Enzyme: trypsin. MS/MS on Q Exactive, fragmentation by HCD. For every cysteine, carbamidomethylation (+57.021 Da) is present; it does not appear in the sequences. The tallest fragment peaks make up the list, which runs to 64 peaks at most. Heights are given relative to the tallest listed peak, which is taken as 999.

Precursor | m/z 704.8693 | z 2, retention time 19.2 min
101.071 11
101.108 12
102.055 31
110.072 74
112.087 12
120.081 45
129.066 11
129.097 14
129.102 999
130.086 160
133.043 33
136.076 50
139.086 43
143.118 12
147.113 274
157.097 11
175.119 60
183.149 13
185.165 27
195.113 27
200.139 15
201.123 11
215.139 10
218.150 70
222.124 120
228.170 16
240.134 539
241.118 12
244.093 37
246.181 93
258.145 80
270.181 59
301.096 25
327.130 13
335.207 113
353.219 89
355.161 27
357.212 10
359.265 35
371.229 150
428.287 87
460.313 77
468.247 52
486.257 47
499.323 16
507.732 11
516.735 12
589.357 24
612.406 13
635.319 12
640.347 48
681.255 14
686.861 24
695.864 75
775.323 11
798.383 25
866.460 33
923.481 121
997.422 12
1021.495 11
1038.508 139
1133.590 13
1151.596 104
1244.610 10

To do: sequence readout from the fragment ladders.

From precursor m/z 704.8693 and charge 2+, the neutral mass comes to 1407.724 Da.

Starting from water plus a proton (19.018), the y series reads from the C-terminus:
y1 147.113: +128.095 = K
y2 246.181: +99.068 = V
y3 359.265: +113.084 = L/I
y4 460.313: +101.048 = T
y5 589.357: +129.044 = E
y7 866.460: +277.103 = maybe N + Y; order not shown
y8 923.481: +57.021 = G
y9 1038.508: +115.027 = D
y10 1151.596: +113.088 = L/I
Remainder from the last y ion to MH+: 257.14 = maybe A + W, or E + K, or R + T; order not shown

The b ions, taken from the N-terminus, build up from a proton (1.007):
b2 258.145: +257.138 = maybe E + K, or R + T; order not shown
b3 371.229: +113.084 = L/I
b4 486.257: +115.028 = D

What the steps support is [gap 257.138]LDG[gap 277.103]ETLVK; they leave the rest open. Read L as L or I.

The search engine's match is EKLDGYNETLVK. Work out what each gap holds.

EK weighs 257.138, for the gap of 257.138.
YN weighs 277.106, for the gap of 277.103.
Total: 1407.725 Da calculated, 1407.724 Da from the precursor.

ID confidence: almost certain
Identified fragments: imm K (101.108), a1 (102.055), y1-18 (129.102), y1-17 (130.086), imm Y (136.076), y1 (147.113), TL internal (215.139), y2-18 (228.170), b2-18 (240.134), b2-17 (241.118), NE internal (244.093), y2 (246.181), b2 (258.145), b3-18 (353.219), KLD internal (357.212), y3 (359.265), b3 (371.229), y4 (460.313), b4-18 (468.247), b4 (486.257), b9-18^2+ (516.735), y5 (589.357), y11^2+ (640.347), precursor-18^2+ (695.864), y7 (866.460), y8 (923.481), y9 (1038.508), y10-18 (1133.590), y10 (1151.596), b11-18 (1244.610)